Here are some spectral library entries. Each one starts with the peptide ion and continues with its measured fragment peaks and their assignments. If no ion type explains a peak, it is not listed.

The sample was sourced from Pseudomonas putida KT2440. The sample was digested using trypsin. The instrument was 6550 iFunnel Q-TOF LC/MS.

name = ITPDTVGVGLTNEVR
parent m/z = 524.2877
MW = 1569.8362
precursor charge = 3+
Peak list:
70.064 | 166 <P immonium>
72.079 | 999 <V immonium>
86.096 | 702 <L/I immonium>
87.098 | 94 <L/I immonium+i>
102.053 | 167 <E immonium>
187.142 | 125 <a2>
215.138 | 264 <b2>
309.668 | 51 <y5^2>
314.133 | 59 <int. TPD>
517.269 | 60 <y4>
618.318 | 155 <y5>
666.346 | 51 <b7-H2O>
669.850 | 69 <y13-H2O^2>
678.859 | 252 <y13^2>
684.353 | 88 <b7>
731.413 | 62 <y6>
788.423 | 181 <y7>
840.439 | 81 <b9>
944.517 | 103 <y9>
//
Est. probability: 0.90

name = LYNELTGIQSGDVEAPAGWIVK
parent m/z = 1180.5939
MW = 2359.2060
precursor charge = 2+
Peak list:
86.096 | 196 <L/I immonium>
246.181 | 340 <y2>
249.157 | 142 <a2>
359.266 | 421 <y3>
399.236 | 101 <int. WIV>
502.236 | 141 <b4-H2O>
520.237 | 361 <b4>
525.285 | 99 <int. PAGWI>
545.348 | 158 <y4>
602.361 | 101 <y5>
633.325 | 210 <b5>
770.452 | 999 <y7>
774.369 | 158 <b7-NH3>
791.394 | 144 <b7>
841.490 | 653 <y8>
887.460 | 334 <b8-NH3>
904.477 | 363 <b8>
970.541 | 254 <y9>
1032.529 | 140 <b9>
1119.557 | 127 <b10>
1241.660 | 197 <y12>
1291.621 | 153 <b12>
1292.622 | 163 <b12+i>
1328.682 | 370 <y13>
1329.682 | 424 <y13+i>
1439.700 | 253 <y14-NH3>
1456.764 | 599 <y14>
//
Est. probability: 0.99

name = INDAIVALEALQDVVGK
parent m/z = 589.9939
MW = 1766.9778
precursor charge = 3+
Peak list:
72.080 | 353 <V immonium>
86.095 | 999 <L/I immonium>
102.056 | 91 <E immonium>
171.111 | 34 <int. VA>
201.086 | 33 <int. EA>
204.133 | 380 <y2>
215.139 | 52 <int. LE-CO>
228.132 | 73 <b2>
242.149 | 47 <int. LQ>
243.131 | 68 <int. LE>
300.157 | 62 <int. DAI>
303.207 | 89 <y3>
314.170 | 53 <int. ALE>
323.176 | 43 <y6^2>
402.266 | 39 <y4>
414.201 | 72 <b4>
428.211 | 41 <int. ALQD>
517.302 | 96 <y5>
527.294 | 87 <y10-H2O^2>
626.346 | 81 <b6>
645.357 | 152 <y6>
669.387 | 39 <y13-NH3^2>
697.385 | 84 <b7>
811.465 | 58 <y8-H2O>
829.482 | 57 <y8>
940.515 | 44 <y9-H2O>
958.520 | 76 <y9>
//
Est. probability: 0.99

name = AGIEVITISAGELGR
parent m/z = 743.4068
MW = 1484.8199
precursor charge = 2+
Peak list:
86.095 | 976 <L/I immonium>
143.117 | 270 <int. GI-CO>
171.113 | 255 <int. GI>
175.117 | 119 <y1>
232.141 | 137 <y2>
242.149 | 659 <b3>
300.153 | 169 <int. GIE>
343.197 | 140 <a4>
345.221 | 240 <y3>
357.176 | 126 <int. GELG>
371.191 | 400 <b4>
399.225 | 147 <int. GIEV>
401.723 | 147 <y8^2>
470.262 | 809 <b5>
531.288 | 484 <y5>
583.351 | 494 <b6>
602.333 | 324 <y6>
666.380 | 105 <b7-H2O>
684.393 | 223 <b7>
689.360 | 927 <y7>
779.468 | 283 <b8-H2O>
802.441 | 351 <y8>
903.487 | 999 <y9>
1016.580 | 621 <y10>
1115.642 | 249 <y11>
1244.689 | 105 <y12>
//
Est. probability: 0.99